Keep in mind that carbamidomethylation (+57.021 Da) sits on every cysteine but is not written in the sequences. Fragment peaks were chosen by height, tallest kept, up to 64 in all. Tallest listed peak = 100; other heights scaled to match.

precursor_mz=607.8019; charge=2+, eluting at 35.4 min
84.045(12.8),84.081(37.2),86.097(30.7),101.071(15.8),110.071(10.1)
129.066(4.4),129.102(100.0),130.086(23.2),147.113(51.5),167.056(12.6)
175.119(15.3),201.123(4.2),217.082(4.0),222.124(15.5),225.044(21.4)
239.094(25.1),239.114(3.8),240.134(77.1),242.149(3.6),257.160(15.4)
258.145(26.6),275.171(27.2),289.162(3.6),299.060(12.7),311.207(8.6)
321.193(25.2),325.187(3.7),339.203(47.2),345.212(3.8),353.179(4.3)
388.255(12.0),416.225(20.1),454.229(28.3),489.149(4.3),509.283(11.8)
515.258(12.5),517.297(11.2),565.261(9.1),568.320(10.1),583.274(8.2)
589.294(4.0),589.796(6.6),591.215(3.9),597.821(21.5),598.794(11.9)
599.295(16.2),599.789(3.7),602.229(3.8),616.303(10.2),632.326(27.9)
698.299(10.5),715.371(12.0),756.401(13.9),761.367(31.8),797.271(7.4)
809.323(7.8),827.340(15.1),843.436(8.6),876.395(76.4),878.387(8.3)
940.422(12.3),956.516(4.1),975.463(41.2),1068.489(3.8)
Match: [Gln->pyro-Glu]-QKVDEDEIQK (0.99)
Backbone bonds with an ion: 8 of 9 | Organism: Homo sapiens | Precursor neutral mass: 1213.589 Da | Residues the ladder does not order: Q1-K2
Assigned peaks:
- 147.113: y1
- 275.171: y2
- 388.255: y3
- 517.297: y4
- 632.326: y5
- 761.367: y6
- 876.395: y7
- 975.463: y8
- 240.134: b2
- 339.203: b3
- 454.229: b4
- 583.274: b5
- 698.299: b6
- 827.340: b7
- 940.422: b8
- 1068.489: b9
- 129.102: y1-H2O
- 130.086: y1-NH3
- 257.160: y2-H2O
- 258.145: y2-NH3
- 222.124: b2-H2O
- 321.193: b3-H2O
- 565.261: b5-H2O
- 809.323: b7-H2O
- 84.045: a1
- 311.207: a3
- 598.794: prec-H2O(2+)
- 242.149: internal-IQ
- 489.149: internal-DEDE
- 84.081: K-NH3 immonium
- 86.097: L/I immonium
- 101.071: Q immonium
- 599.295: prec-H2O(2+) 13C

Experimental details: Species of origin: Homo sapiens. The sample: strain: HEK293T; material: cells. Digest: trypsin. The experiment used HCD for fragmentation.